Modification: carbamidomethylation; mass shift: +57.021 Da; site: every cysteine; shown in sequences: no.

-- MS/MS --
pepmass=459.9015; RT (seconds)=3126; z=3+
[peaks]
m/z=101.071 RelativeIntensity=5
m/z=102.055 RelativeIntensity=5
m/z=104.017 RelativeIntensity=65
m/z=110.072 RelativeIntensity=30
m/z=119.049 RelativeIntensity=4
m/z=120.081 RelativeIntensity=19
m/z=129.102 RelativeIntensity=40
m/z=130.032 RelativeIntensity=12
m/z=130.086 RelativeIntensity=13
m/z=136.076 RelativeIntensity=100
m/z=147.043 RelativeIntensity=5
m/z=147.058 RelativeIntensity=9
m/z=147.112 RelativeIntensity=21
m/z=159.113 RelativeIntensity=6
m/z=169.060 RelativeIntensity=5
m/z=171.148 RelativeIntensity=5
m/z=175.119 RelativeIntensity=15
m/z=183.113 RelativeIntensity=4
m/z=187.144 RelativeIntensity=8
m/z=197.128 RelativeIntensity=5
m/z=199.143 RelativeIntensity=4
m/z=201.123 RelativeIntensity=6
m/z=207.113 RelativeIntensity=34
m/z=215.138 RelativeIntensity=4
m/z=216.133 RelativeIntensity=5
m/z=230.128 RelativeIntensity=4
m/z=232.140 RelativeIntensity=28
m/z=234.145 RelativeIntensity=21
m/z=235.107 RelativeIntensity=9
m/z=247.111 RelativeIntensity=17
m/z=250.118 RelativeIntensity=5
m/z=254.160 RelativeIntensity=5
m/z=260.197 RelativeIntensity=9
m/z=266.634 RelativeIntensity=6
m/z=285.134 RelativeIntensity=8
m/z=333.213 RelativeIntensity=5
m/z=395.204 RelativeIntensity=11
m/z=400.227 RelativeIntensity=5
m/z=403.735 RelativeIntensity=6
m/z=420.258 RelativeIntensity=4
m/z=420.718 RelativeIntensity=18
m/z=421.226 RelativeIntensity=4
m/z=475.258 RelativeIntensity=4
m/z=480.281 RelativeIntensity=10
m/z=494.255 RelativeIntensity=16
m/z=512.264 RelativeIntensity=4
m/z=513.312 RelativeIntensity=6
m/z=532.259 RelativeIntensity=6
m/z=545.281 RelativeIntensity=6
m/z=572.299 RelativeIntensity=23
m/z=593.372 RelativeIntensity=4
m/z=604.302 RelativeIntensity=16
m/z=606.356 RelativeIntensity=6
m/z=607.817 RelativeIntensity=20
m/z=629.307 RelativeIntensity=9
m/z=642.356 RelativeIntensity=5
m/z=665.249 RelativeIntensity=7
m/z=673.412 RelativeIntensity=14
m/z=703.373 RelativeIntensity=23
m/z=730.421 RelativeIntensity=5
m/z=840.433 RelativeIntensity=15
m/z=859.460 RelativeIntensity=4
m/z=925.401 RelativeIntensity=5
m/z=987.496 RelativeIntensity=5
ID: YAGVFHVEKN(deam)GR
Confidence in the match: 0.98
Formula: C62H92N18O18
Mass error: -0.7 ppm
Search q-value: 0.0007
Stretches of unproven order: G3-V4, K9-N10
Peak labels: 102.055 -> imm. E, 110.072 -> imm. H, 120.081 -> imm. F, 136.076 -> imm. Y, 175.119 -> y_1, 207.113 -> a_2, 232.140 -> y_2, 235.107 -> b_2, 285.134 -> internal FH, 420.718 -> y_7^2, 475.258 -> y_4, 494.255 -> y_8^2, 572.299 -> y_10^2, 604.302 -> y_5, 607.817 -> y_11^2, 703.373 -> y_6, 840.433 -> y_7, 987.496 -> y_8

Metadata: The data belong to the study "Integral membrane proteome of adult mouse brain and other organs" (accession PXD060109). The sample analysed here came from Mus musculus. Recorded for this sample: genotype: wild type; material: spleen; extract: integral membrane fraction (carbonate-extracted); time: adult. Enzymatic digestion was performed using trypsin.